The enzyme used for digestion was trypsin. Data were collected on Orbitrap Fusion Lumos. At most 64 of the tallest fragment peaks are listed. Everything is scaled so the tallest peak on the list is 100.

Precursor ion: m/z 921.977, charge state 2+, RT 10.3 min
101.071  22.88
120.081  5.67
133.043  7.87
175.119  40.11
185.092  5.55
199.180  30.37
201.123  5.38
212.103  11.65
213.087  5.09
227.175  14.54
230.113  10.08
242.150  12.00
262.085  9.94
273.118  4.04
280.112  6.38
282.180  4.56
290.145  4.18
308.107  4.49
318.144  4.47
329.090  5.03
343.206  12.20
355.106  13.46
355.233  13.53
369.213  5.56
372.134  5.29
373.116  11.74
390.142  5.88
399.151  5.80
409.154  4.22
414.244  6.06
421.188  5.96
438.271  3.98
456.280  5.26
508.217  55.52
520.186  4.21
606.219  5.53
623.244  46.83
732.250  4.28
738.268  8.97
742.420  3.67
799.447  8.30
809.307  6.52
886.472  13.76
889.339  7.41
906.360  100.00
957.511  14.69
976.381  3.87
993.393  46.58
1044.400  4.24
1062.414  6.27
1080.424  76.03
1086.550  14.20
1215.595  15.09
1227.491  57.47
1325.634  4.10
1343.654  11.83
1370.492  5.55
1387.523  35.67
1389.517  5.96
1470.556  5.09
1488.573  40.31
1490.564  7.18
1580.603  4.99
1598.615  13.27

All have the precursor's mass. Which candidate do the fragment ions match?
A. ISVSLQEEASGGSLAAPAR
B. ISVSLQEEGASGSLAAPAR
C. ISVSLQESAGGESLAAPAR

A
Counting the matched b and y ions gives 11 for A, 9 for B and 7 for C.

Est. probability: 99%
Peak labels: 101.071 (imm(Q)), 175.119 (y1+), 201.123 (b2+), 282.180 (b3-H2O+), 343.206 (y3+), 369.213 (b4-H2O+), 414.244 (y4+), 742.420 (y8+), 799.447 (y9+), 886.472 (y10+), 957.511 (y11+), 1086.550 (y12+), 1215.595 (y13+), 1325.634 (y14-H2O+), 1343.654 (y14+)